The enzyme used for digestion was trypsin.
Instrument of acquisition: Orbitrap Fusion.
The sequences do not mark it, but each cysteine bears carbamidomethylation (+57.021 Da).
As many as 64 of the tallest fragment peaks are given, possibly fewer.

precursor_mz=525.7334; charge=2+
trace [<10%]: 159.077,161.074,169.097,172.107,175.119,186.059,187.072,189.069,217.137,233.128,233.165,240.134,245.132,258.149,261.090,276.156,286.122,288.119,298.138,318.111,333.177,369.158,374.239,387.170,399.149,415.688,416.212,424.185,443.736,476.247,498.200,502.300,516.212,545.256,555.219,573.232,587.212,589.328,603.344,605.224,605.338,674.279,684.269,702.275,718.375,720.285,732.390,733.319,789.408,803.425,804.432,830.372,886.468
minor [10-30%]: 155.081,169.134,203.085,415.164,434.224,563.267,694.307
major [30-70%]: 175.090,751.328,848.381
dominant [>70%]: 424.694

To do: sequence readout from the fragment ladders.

The 2+ precursor ion, m/z 525.7334, has neutral mass 1049.452 Da.

The y ions, taken from the C-terminus, build up from water plus a proton (19.018):
y2 276.156: +257.138 = maybe E + K, or R + T; order not shown
y3 333.177: +57.021 = G
y4 434.224: +101.047 = T
y5 563.267: +129.043 = E
y6 694.307: +131.040 = M
y7 751.328: +57.021 = G
y8 848.381: +97.053 = P
MH+ exceeds the last y ion by 202.08, corresponding to maybe A + M, or D + S, or T + T; order not shown

What the steps support is [202.08]PGMETG[257.138]; they leave the rest open.

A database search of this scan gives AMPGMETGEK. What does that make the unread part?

AM accounts for the 202.08 gap (calc. 202.078).
EK accounts for the 257.138 gap (calc. 257.138).
Whole peptide: calculated 1049.452 Da, measured 1049.452.

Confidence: 99%
Fragment ions: y2 at 276.156 | y3 at 333.177 | y4 at 434.224 | y5 at 563.267 | y6 at 694.307 | y7 at 751.328 | y8 at 848.381 | y8++ at 424.694 | b2 at 203.085 | y4-H2O at 416.212 | y5-H2O at 545.256 | y7-H2O at 733.319 | y8-H2O at 830.372 | y8-H2O++ at 415.688 | a2 at 175.090 | internal PG at 155.081 | internal TG at 159.077 | internal GM-CO at 161.074 | internal GE at 187.072 | internal GM at 189.069 | internal ME at 261.090 | internal MPG at 286.122 | internal ETG at 288.119 | internal GME at 318.111 | internal PGME at 415.164 | internal PGMET at 516.212 | internal PGMETG at 573.232